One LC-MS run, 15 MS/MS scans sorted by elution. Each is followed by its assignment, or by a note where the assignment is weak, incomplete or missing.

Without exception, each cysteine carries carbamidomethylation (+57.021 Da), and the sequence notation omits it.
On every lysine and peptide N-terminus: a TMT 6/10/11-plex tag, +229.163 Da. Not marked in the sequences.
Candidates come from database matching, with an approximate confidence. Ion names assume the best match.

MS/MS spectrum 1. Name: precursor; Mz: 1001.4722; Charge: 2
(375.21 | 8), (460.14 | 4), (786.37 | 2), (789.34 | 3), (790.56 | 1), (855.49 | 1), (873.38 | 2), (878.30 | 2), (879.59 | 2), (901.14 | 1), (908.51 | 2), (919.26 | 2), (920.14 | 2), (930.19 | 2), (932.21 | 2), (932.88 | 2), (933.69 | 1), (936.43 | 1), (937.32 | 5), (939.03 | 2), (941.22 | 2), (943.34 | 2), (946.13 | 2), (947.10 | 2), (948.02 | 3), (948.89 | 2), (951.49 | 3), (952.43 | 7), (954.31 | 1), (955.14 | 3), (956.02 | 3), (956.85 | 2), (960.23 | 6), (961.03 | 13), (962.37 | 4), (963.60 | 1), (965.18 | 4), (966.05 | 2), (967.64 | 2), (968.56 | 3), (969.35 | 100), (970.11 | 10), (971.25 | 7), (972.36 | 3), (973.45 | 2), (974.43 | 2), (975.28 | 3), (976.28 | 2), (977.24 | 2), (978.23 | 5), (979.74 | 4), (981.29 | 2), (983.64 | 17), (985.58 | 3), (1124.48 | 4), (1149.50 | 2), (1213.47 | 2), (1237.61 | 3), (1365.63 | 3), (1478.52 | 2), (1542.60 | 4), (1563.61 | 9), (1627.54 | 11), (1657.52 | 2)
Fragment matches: y3 = 375.21; y7 = 878.30; y10 = 1213.47; y13 = 1542.60; b2 = 460.14; b5 = 789.34; b8 = 1124.48; b9 = 1237.61; b10 = 1365.63; b12 = 1627.54; b6-17 = 873.38; b7-18 = 943.34
Peptide: DDSQNTAYLQM(ox)DSLR, 0.90
Measured neutral mass: 2000.930 Da

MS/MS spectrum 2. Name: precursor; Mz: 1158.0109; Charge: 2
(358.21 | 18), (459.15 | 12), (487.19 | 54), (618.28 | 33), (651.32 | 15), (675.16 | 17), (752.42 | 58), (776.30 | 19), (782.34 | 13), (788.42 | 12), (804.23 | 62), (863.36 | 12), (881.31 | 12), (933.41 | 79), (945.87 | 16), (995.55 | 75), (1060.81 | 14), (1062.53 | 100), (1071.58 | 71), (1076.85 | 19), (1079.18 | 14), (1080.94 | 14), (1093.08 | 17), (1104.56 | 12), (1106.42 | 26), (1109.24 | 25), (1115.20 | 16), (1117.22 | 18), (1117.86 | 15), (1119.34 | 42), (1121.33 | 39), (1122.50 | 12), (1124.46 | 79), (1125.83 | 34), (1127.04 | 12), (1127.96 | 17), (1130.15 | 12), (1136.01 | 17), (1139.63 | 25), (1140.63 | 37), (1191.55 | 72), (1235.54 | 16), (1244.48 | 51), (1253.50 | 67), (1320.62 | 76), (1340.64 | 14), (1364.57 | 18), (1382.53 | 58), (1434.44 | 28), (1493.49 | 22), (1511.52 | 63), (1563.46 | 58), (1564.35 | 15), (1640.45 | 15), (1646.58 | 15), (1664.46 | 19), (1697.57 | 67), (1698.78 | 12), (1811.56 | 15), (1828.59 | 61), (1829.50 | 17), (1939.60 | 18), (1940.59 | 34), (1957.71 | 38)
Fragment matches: y5 = 651.32; y6 = 752.42; y7 = 881.31; y8 = 995.55; y9 = 1124.46; y10 = 1253.50; y11 = 1382.53; y12 = 1511.52; y13 = 1640.45; y14 = 1697.57; y15 = 1828.59; y16 = 1957.71; b1 = 358.21; b2 = 487.19; b3 = 618.28; b4 = 675.16; b5 = 804.23; b6 = 933.41; b7 = 1062.53; b8 = 1191.55; b9 = 1320.62; b10 = 1434.44; b11 = 1563.46; b12 = 1664.46; b14 = 1940.59; y7-18 = 863.36; y9-18 = 1106.42; y10-18 = 1235.54; y11-18 = 1364.57; y12-18 = 1493.49; b12-18 = 1646.58; a2 = 459.15; a5 = 776.30; b13 or y15-17 = 1811.56; b11 13C = 1564.35; y15 13C = 1829.50
Peptide: QEMGEEEEENETFELSR, 0.99
Measured neutral mass: 2314.007 Da

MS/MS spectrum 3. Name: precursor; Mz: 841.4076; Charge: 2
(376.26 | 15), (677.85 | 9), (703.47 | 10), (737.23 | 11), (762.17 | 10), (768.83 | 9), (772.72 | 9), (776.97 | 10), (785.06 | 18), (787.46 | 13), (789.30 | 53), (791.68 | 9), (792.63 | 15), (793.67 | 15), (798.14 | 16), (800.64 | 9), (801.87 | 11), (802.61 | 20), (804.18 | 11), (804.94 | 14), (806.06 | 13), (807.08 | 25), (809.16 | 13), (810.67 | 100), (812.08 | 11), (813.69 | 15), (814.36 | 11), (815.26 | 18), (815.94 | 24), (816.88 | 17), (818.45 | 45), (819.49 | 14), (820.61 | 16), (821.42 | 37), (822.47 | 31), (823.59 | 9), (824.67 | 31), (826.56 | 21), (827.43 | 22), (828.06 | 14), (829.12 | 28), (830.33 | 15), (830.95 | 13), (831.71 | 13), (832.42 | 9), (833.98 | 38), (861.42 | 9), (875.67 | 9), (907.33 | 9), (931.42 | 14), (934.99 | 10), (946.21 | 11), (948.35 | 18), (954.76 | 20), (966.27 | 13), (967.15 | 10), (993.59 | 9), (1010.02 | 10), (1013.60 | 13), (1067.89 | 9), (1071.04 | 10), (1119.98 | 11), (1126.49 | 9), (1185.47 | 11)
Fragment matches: none made
Peptide: unassigned
Measured neutral mass: 1680.801 Da

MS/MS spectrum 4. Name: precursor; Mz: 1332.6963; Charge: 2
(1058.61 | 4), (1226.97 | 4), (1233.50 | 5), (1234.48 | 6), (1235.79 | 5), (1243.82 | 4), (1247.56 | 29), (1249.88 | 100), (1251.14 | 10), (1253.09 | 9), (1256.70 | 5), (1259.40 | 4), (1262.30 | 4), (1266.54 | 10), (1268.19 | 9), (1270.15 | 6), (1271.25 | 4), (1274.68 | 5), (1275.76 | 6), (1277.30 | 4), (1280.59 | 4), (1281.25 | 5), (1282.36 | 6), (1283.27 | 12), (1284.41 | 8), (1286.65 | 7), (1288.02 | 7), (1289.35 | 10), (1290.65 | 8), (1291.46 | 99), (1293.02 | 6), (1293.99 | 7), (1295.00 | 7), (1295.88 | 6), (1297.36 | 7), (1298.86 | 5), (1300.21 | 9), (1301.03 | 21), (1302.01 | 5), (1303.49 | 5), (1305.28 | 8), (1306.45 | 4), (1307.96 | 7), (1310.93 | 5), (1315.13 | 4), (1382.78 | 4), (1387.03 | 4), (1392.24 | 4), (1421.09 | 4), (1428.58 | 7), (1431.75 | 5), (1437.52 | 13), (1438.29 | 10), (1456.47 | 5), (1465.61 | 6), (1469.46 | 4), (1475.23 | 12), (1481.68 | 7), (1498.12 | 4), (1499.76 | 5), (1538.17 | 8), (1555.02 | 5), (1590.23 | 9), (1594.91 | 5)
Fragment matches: none made
Peptide: no confident match
Measured neutral mass: 2663.378 Da

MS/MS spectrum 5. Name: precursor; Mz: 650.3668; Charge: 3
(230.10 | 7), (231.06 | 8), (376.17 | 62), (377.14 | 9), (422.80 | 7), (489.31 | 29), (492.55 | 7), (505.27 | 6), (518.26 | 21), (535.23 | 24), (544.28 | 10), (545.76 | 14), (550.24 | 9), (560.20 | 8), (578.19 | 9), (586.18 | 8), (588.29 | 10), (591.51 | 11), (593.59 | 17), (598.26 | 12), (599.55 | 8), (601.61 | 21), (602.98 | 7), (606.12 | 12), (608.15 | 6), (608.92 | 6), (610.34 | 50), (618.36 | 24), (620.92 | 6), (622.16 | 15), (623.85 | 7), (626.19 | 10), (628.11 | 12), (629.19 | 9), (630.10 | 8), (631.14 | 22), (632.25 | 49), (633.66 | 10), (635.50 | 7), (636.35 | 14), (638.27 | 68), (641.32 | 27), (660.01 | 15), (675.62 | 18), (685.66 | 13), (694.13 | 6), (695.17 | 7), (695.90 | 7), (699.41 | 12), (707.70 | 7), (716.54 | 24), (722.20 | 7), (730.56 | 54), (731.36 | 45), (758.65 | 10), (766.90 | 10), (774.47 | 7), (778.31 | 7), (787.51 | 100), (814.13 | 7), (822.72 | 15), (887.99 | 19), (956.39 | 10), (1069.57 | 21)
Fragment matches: y4 = 518.26; y5 = 631.14; y6 = 730.56; y9^2 = 544.28; y10^2 = 626.19; b4 = 598.26; b5 = 699.41; b8^2 = 545.76; b9^2 = 610.34; b10^2 = 660.01; b11^2 = 716.54; b14^2 = 887.99
Peptide: VAVVTYNNEVITEIR, 0.90
Measured neutral mass: 1948.079 Da

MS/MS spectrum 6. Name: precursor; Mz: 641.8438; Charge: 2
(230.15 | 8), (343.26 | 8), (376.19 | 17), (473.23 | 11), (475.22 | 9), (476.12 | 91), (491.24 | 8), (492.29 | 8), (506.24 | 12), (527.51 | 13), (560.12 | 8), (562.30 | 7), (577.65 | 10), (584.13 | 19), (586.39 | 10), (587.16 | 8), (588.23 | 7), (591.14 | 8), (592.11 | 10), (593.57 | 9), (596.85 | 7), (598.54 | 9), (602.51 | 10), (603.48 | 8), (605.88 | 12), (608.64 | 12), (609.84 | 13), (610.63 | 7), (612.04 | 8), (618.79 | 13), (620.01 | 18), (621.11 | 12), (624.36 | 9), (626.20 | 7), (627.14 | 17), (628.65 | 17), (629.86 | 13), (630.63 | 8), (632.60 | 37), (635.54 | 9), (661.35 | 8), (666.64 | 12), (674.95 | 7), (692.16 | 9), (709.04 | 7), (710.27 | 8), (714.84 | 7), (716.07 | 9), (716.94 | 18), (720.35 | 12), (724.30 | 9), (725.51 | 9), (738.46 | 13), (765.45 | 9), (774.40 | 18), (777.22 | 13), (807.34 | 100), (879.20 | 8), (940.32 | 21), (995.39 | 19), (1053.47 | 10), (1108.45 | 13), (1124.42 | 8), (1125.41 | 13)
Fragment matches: y4 = 506.24; y5 = 692.16; y6 = 807.34; b2 = 476.12; b3 = 591.14; b4 = 777.22; b6 = 995.39; b7 = 1108.45; p-18^2 = 632.60
Peptide: VFDWMSLR, 0.45
Measured neutral mass: 1281.673 Da

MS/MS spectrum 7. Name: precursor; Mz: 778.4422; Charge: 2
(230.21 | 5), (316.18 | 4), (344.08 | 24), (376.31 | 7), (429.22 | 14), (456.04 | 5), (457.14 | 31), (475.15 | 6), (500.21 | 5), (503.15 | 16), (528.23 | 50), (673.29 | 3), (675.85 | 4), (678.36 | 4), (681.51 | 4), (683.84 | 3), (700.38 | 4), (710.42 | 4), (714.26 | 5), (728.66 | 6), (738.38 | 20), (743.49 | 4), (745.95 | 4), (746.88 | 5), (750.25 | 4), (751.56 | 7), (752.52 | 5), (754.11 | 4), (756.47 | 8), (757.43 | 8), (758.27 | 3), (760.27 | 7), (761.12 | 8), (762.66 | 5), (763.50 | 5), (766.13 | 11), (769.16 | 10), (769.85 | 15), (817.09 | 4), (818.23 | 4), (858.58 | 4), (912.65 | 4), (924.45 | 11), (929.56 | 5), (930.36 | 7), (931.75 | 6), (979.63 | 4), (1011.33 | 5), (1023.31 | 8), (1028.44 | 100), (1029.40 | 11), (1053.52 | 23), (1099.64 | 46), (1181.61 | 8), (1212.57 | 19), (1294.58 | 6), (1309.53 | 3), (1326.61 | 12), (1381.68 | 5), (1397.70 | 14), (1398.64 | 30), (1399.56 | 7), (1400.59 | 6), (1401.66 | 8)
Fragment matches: y4 = 503.15; y8 = 1028.44; y9 = 1099.64; y10 = 1212.57; b1 = 344.08; b2 = 457.14; b3 = 528.23; b5 = 738.38; b6 = 924.45; b7 = 1053.52; b8 = 1181.61; b9 = 1294.58; b10 = 1381.68; a1 = 316.18; a2 = 429.22; a3 = 500.21; a5 = 710.42; p-18^2 = 769.16; y8 13C = 1029.40
Peptide: NLAPIWEQLSR, 0.99
Measured neutral mass: 1554.870 Da

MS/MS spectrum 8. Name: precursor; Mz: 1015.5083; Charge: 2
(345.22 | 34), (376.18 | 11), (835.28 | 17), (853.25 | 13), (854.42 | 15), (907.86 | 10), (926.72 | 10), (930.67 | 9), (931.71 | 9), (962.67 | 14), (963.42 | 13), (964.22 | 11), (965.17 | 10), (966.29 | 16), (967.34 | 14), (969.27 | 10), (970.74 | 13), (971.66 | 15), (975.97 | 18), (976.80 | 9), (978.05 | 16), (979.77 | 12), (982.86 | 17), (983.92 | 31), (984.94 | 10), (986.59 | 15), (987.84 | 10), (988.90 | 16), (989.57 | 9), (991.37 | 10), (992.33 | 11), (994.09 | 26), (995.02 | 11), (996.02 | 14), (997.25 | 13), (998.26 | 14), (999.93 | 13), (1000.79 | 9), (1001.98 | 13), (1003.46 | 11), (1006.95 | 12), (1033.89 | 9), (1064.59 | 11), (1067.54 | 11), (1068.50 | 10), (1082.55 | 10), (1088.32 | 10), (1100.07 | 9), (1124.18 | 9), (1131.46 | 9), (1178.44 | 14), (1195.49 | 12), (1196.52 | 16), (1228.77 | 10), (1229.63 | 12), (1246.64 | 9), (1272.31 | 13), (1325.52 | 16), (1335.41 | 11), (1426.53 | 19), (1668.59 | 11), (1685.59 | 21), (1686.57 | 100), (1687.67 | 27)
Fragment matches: y7 = 853.25; y8 = 966.29; y9 = 1067.54; y10 = 1195.49; y14 = 1685.59; b1 = 345.22; b5 = 835.28; b6 = 963.42; y10-17 = 1178.44; y14-17 = 1668.59
Peptide: DPYTEQTISLFEAMR, 0.90
Measured neutral mass: 2029.002 Da

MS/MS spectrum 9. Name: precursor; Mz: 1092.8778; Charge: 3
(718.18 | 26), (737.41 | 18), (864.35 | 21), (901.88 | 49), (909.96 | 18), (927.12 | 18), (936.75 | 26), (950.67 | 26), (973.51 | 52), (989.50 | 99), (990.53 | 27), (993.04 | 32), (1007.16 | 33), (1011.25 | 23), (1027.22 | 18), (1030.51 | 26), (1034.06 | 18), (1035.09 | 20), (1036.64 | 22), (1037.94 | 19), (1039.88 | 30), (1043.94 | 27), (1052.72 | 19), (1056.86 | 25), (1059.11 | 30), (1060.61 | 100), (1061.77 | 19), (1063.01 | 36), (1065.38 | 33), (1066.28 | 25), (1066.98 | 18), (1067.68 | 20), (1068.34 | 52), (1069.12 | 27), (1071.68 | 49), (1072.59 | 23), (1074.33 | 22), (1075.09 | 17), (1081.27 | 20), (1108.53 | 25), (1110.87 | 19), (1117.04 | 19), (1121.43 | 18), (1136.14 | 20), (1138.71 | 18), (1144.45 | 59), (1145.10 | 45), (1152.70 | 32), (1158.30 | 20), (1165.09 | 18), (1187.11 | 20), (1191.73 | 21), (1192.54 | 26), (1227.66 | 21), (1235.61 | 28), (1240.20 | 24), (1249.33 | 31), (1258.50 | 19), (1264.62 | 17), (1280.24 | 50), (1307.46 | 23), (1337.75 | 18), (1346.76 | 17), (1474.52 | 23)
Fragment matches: y7 = 989.50; y9 = 1264.62; y20^2 = 1280.24; y21^2 = 1337.75; b8 = 1227.66; b10^2 = 737.41; b13^2 = 901.88; b14^2 = 950.67; b15^2 = 1007.16; b17^2 = 1144.45; b16-18^2 = 1071.68; y7 13C = 990.53
Peptide: FIIDGWHEMDSQNPLFQPSPAM(ox)NK, 0.90
Measured neutral mass: 3275.612 Da

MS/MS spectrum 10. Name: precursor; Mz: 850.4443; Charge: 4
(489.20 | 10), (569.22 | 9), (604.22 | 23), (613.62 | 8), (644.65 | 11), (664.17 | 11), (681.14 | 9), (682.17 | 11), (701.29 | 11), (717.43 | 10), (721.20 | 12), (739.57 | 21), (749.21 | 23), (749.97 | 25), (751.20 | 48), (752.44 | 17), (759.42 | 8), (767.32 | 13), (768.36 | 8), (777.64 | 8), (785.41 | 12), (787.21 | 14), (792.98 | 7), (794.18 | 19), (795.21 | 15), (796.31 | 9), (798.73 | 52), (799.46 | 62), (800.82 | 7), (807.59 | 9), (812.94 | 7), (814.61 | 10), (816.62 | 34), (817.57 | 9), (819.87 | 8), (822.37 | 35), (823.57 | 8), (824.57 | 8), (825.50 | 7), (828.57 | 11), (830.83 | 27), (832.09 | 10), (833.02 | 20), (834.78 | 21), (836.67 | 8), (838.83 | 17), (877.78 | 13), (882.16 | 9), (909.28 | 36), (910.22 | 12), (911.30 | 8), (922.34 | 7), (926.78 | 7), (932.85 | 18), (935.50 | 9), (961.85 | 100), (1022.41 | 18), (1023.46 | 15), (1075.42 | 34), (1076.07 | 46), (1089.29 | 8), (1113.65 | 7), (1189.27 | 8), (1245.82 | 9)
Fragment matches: y3 = 489.20; y4 = 604.22; y5 = 751.20; y6 = 822.37; y7 = 909.28; y8 = 1022.41; y21^3 = 794.18; b14^2 = 798.73; b17^2 = 961.85; b20^2 = 1089.29; b22^2 = 1189.27; b23^2 or b11 = 1245.82; y7 13C = 910.22; y8 13C = 1023.46
Peptide: AALAGGTTM(ox)IIDHVVPEPGTSLLSAFDQWR, 0.90
Measured neutral mass: 3397.748 Da

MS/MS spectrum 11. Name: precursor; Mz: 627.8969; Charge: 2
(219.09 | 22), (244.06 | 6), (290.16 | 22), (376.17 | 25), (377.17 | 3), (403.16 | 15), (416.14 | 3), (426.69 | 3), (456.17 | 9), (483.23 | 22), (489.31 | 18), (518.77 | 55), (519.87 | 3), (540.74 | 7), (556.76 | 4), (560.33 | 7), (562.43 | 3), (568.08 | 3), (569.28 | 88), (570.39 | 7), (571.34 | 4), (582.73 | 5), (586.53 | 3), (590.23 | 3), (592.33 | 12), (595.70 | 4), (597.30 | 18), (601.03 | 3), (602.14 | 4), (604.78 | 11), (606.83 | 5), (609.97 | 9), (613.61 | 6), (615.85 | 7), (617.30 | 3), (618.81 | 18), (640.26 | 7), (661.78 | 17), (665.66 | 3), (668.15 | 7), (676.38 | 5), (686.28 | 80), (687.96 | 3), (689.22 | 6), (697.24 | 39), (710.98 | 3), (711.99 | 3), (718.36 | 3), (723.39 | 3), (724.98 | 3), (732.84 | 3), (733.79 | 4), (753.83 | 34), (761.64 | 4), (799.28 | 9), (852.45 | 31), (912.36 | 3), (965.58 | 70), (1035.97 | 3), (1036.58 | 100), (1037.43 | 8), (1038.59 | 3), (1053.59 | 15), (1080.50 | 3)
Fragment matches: none made
Peptide: not identified
Measured neutral mass: 1253.779 Da

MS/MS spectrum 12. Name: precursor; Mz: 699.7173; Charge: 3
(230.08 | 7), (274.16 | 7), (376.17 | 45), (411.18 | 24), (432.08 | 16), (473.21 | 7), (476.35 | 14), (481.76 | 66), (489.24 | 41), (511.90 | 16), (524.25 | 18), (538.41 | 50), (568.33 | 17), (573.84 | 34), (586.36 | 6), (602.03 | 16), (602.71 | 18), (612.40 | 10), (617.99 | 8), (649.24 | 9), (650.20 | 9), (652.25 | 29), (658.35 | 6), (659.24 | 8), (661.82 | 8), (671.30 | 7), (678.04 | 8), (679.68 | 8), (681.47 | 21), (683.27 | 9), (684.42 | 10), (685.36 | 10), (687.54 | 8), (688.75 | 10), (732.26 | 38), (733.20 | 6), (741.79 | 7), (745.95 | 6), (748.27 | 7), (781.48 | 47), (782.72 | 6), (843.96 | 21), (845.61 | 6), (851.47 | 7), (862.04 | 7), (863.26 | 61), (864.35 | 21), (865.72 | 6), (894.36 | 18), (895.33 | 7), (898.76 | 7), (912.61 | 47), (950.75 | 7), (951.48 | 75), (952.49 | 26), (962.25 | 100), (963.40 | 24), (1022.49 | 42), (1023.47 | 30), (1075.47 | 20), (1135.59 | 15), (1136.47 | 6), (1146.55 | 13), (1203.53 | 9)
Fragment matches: y2 = 274.16; y3 = 411.18; y4 = 524.25; y5 = 652.25; y6 = 781.48; y7 = 894.36; y8 = 951.48; y8^2 = 476.35; y9 = 1022.49; y9^2 = 511.90; y10 = 1135.59; y10^2 = 568.33; y11^2 = 617.99; y12^2 = 683.27; b4 = 732.26; b5 = 863.26; b5^2 = 432.08; b6^2 = 481.76; b7 = 1075.47; b7^2 = 538.41; b8 = 1146.55; b8^2 = 573.84; b9 = 1203.53; b9^2 = 602.71; b10^2 = 659.24; b13^2 = 843.96; b14^2 = 912.61; b15^2 or b6 = 962.25; b4 13C = 733.20; b5 13C = 864.35; y7 13C = 895.33; y8 13C = 952.49; y9 13C = 1023.47; y10 13C = 1136.47
Peptide: EELMMVLAGLEQLHVR, 0.99
Measured neutral mass: 2096.130 Da

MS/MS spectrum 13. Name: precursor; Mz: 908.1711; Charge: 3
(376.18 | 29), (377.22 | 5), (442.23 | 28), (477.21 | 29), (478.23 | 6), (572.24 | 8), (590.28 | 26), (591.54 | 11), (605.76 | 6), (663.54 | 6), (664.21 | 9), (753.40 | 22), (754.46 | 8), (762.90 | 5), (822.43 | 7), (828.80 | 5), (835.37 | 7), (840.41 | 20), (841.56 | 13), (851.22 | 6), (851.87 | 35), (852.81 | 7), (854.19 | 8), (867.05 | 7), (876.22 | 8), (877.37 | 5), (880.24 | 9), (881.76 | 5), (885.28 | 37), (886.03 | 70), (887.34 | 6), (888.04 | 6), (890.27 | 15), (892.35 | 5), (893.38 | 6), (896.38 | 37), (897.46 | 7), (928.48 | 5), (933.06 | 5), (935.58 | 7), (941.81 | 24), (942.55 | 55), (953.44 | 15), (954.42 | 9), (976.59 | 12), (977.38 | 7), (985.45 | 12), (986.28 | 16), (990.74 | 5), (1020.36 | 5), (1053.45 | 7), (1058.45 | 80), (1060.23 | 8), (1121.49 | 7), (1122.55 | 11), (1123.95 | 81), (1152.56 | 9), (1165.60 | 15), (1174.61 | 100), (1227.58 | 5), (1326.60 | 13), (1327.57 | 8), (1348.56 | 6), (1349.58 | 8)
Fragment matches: y1 = 376.18; y2 = 477.21; y3 = 590.28; y4 = 753.40; y5 = 840.41; y6 = 953.44; b2 = 442.23; b9 = 1227.58; b10 = 1326.60; b10^2 = 664.21; b14^2 = 885.28; b15^2 = 941.81; b16^2 = 985.45; b18^2 = 1123.95; b19^2 = 1174.61; y3-18 = 572.24; y5-18 = 822.43; y6-18 = 935.58; b12-18^2 = 762.90; b15-18^2 = 933.06; b16-18^2 = 976.59; y2 13C = 478.23; y4 13C = 754.46; y5 13C = 841.56; y6 13C = 954.42; b10 13C = 1327.57
Peptide: LVPDM(ox)TPEVVSEQVISYLTK, 0.90
Measured neutral mass: 2721.491 Da

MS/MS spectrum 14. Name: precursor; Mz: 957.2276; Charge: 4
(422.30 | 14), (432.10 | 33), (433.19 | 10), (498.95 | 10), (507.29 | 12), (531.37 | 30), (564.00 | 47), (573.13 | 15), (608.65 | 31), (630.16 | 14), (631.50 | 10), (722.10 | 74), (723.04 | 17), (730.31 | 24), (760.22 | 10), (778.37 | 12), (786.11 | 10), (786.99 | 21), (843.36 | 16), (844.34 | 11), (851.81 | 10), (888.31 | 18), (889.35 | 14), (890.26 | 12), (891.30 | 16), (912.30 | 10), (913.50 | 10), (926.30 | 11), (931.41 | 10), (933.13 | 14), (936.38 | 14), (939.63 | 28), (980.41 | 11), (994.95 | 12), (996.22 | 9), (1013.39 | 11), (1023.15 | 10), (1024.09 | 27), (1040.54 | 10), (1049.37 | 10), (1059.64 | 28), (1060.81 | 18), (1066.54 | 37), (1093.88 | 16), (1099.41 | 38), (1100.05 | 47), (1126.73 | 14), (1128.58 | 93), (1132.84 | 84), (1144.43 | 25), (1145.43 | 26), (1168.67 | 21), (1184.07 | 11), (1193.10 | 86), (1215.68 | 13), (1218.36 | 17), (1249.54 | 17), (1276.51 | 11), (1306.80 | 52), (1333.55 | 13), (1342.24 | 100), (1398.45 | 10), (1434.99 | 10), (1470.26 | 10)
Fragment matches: y3 = 432.10; y5 = 630.16; y7 = 888.31; y10 = 1144.43; y19^2 = 1099.41; b6 = 730.31; b7 = 843.36; b11 = 1215.68; b18^2 = 994.95; b20^2 = 1132.84; b9-18 = 1013.39; y3 13C = 433.19; b7 13C = 844.34
Peptide: ASGATILSTLANLEGEETFEASM(ox)LGQAEEVVQER, 0.90
Measured neutral mass: 3824.881 Da

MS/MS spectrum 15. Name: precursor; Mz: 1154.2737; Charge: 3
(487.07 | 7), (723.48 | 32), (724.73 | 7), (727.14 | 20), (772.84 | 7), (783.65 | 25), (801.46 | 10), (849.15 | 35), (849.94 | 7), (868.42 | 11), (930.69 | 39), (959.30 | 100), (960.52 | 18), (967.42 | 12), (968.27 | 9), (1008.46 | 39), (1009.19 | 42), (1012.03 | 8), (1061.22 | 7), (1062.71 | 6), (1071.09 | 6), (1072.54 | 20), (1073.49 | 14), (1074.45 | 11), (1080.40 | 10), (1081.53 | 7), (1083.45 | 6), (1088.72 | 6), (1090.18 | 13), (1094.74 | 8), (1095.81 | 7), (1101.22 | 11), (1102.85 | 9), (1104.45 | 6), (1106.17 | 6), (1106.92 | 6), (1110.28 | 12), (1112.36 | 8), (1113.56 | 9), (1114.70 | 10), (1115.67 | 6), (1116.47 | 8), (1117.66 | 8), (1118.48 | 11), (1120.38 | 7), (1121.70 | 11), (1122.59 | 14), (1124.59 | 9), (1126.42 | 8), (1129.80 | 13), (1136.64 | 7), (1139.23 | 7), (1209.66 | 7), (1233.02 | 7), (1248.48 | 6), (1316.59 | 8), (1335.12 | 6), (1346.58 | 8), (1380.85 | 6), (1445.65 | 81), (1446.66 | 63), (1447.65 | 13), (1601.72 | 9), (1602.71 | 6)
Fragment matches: y8 = 1072.54; y11 = 1445.65; y11^2 = 723.48; y12^2 = 772.84; y13 = 1601.72; y13^2 = 801.46; y18^2 = 1126.42; y22^2 = 1346.58; b6 = 868.42; b7 = 967.42; b8 = 1080.40; b9 = 1209.66; b13^2 = 849.15; b14^2 = 930.69; b16^2 = 1008.46; y18-18^2 = 1117.66; b18-18^2 = 1121.70; y7 or b15^2 = 959.30; y8 13C = 1073.49; b8 13C = 1081.53; y11 13C = 1446.66; y13 13C = 1602.71
Peptide: DNNPVVVLENELMYGVPFELPAEAQSK, 0.90
Measured neutral mass: 3459.799 Da

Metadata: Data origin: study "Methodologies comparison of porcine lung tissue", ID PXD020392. Organism of origin: Sus scrofa domesticus. Sample conditions: material: lung tissue; tmt mix: control and hydrogen sulfide inhalation lung samples; fraction: fraction 4. The digestion used trypsin. The spectra come from Orbitrap Fusion Lumos, and fragmentation was by CID. Fragment tolerance: 0.5 m/z.